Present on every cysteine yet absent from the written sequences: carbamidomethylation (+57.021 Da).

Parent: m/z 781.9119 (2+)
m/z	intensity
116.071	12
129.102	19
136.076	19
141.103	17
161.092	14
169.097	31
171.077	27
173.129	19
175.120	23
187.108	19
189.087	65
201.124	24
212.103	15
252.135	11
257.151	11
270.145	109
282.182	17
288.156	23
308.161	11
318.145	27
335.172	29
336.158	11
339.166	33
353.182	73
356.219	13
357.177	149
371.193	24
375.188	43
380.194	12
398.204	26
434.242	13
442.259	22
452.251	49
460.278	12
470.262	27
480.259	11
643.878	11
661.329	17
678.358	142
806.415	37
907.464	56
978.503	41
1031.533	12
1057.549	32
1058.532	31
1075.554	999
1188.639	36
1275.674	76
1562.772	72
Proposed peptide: STVSLPATQPTSFAR, firm
Mods: none | Molecular formula: C68H111N19O23 | Calculated mass: 1561.8100 Da | Mass error: -0.5 ppm | Bond coverage: 10 of 14 | Stretches of unproven order: S1-T2, P10-T11, S12-A14
Annotation:
175.120 → y1
480.259 → y4
678.358 → y6
806.415 → y7
907.464 → y8
978.503 → y9
1075.554 → y10
1188.639 → y11
1275.674 → y12
189.087 → b2
288.156 → b3
375.188 → b4
661.329 → y6-NH3
1057.549 → y10-H2O
1058.532 → y10-NH3
171.077 → b2-H2O
270.145 → b3-H2O
357.177 → b4-H2O
470.262 → b5-H2O
161.092 → a2
141.103 → PA-CO internal
169.097 → PA internal
173.129 → TV-CO internal
187.108 → VS internal
201.124 → TV internal
282.182 → LPA internal
318.145 → TSF-H2O internal
336.158 → TSF internal
398.204 → PATQ internal

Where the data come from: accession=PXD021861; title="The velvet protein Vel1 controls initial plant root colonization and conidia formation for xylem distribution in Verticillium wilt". Organism: Verticillium dahliae JR2. Sample conditions: strain: JR2; material: mycelium; medium: potato dextrose medium; time: 72 h growth; extract: GFP-Trap affinity pull-down. Digest: trypsin. Which instrument? Q Exactive HF. Peaks come from MaxQuant's processed lists, in which most multiply charged fragments are given as 1+.